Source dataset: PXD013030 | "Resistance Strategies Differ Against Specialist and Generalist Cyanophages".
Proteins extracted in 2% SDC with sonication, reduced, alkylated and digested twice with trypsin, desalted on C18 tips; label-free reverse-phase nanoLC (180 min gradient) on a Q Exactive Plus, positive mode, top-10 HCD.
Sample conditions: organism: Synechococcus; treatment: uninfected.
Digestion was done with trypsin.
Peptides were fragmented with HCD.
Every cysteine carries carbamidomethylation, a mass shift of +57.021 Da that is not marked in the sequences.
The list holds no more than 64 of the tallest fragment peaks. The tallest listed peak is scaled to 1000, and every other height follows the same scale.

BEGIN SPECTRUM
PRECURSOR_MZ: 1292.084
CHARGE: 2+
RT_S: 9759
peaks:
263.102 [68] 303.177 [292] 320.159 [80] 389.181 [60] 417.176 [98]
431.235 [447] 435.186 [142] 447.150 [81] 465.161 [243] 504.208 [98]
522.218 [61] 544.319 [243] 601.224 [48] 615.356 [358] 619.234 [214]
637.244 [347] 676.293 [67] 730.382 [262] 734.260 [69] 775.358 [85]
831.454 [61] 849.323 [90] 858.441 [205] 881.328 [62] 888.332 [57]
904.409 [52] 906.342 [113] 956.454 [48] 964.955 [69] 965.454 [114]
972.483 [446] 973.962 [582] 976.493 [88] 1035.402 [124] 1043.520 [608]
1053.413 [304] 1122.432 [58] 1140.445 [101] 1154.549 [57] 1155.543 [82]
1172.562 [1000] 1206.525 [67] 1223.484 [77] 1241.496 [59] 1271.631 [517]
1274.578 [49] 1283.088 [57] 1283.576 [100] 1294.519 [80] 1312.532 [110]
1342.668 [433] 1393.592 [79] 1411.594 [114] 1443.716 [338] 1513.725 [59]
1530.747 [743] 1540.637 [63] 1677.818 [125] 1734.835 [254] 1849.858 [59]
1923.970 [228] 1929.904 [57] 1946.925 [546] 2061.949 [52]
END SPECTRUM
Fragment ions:
303.177,y2 +QR
431.235,y3 +Q
544.319,y4 +L
615.356,y5 +A
730.382,y6 +D
858.441,y7 +Q
972.483,y8 +N
1043.520,y9 +A
1172.562,y10 +E
1271.631,y11 +V
1342.668,y12 +A
1443.716,y13 +T
1530.747,y14 +S
1677.818,y15 +F
1734.835,y16 +G
1849.858,y17 +D
1946.925,y18 +P
973.962,y18^2
2061.949,y19 +D
320.159,b3 +TAF
435.186,b4 +D
522.218,b5 +S
637.244,b6 +D
849.323,b8 +PD
906.342,b9 +G
1053.413,b10 +F
1140.445,b11 +S
1241.496,b12 +T
1312.532,b13 +A
1411.594,b14 +V
1540.637,b15 +E
1154.549,y10-H2O
1155.543,y10-NH3
1513.725,y14-NH3
1929.904,y18-NH3
964.955,y18-H2O^2
965.454,y18-NH3^2
417.176,b4-H2O
504.208,b5-H2O
619.234,b6-H2O
888.332,b9-H2O
1035.402,b10-H2O
1122.432,b11-H2O
1223.484,b12-H2O
1294.519,b13-H2O
1393.592,b14-H2O
1283.576,precursor-NH3^2
263.102,int. FD
465.161,int. FDSD
Best match: TAFDSDPDGFSTAVEANQDALQQR
Est. probability: 99%
Also possible: n/a
Calculated mass: 2582.1521 Da
Matched intensity: 91%
Cleavages seen: 20 of 23
Residues the ladder does not order: T1-F3, Q23-R24